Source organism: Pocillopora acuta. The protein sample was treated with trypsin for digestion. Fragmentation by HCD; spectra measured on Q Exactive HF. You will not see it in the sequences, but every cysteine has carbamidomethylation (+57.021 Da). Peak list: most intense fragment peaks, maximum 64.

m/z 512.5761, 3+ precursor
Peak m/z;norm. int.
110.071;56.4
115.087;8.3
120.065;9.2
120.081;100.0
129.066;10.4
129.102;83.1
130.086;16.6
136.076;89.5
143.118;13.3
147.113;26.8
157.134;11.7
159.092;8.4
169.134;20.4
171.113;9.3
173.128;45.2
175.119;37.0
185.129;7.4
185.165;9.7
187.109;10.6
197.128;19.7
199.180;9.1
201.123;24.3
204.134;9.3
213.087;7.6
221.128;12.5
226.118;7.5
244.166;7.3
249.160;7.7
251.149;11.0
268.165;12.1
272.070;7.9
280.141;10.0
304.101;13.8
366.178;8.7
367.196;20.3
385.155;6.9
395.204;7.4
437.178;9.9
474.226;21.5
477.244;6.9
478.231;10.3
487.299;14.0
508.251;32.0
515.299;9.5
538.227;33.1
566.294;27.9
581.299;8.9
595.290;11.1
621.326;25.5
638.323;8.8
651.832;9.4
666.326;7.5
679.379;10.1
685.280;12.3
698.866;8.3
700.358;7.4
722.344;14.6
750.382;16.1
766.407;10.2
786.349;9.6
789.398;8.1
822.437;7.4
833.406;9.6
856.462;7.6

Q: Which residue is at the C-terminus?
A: Arginine (R)

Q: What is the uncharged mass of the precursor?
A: In daltons, 1534.706, from (m/z − 1.00728) × 3.

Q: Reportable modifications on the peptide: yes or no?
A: The answer is yes: oxidation on M11.

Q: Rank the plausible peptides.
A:
1. AAHLDIETFTM[+15.9949]DR | 0.99

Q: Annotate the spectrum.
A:
y1 175.119
y3 437.178
y4 538.227
y6 786.349
b3 280.141
b5 508.251
b6 621.326
b7 750.382
y6-64 722.344
b8-18 833.406
a2 115.087
internal HLD 366.178
immonium H 110.071
immonium F 120.081

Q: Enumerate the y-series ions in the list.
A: y1, y3, y4 and y6.

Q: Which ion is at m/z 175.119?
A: That peak, m/z 175.119, is y1: the last residue (R), charge 1+.

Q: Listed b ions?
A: b3, b5, b6 and b7.

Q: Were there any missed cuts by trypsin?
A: No site was missed.